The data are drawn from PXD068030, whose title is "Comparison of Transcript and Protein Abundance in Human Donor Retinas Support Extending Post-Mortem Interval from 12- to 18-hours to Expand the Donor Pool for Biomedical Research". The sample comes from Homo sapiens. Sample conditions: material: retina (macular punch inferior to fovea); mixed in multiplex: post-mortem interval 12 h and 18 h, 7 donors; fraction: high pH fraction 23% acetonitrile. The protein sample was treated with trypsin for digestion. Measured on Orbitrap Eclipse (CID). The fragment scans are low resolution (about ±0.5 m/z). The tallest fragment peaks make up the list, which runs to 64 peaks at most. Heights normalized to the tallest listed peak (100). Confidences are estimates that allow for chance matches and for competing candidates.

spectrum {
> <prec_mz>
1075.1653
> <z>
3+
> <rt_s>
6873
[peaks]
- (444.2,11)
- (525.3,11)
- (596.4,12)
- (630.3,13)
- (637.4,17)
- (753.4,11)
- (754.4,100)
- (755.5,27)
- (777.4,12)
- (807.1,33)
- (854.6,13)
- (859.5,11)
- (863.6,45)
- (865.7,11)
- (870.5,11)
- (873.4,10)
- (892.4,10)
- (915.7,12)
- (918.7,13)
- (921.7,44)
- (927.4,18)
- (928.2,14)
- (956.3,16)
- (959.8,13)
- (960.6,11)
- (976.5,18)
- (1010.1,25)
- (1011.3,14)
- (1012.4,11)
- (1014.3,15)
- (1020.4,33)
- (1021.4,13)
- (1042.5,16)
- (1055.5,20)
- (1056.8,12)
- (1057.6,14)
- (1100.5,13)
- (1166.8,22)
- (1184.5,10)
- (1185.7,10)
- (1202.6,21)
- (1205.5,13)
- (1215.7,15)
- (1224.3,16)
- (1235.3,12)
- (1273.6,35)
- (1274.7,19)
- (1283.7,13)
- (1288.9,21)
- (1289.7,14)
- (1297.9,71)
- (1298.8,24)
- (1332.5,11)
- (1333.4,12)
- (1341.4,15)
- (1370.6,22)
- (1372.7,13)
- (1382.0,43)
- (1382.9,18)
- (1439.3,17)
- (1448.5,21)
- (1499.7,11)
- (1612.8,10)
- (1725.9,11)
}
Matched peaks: y3 at 444.2; b2 at 525.3; b3 at 596.4; y5 at 630.3; b5 at 754.4; b5 M+1 at 755.5; y6 at 777.4; b13²⁺ at 807.1; b14-H2O²⁺ at 854.6; b14²⁺ at 863.6; y7 at 892.4; b15²⁺ at 927.4; b16²⁺ at 956.3; b17²⁺ at 1020.4; y8 at 1055.5; b19²⁺ at 1166.8; y9 or b9-H2O at 1184.5; b9 at 1202.6; b20²⁺ at 1224.3; b10 at 1273.6; b10 M+1 at 1274.7; b21²⁺ at 1297.9; b22²⁺ at 1341.4; y11 at 1370.6; b23-H2O²⁺ at 1382.0; b24-H2O²⁺ at 1439.3; b24²⁺ at 1448.5; b12 at 1499.7; b13 at 1612.8; b14 at 1725.9
Leading candidate: (+304.21)-GYAGTP(+15.99)GFMAPELLQGEEYDFSVDYF, 0.75; else (+304.21)-GYAGTPGFM(+15.99)APELLQGEEYDFSVDYF, 0.20
Localization is not certain.
Protein match: Rhodopsin kinase GRK1 (GRK1, Q15835)
Observed mass: 3222.474 Da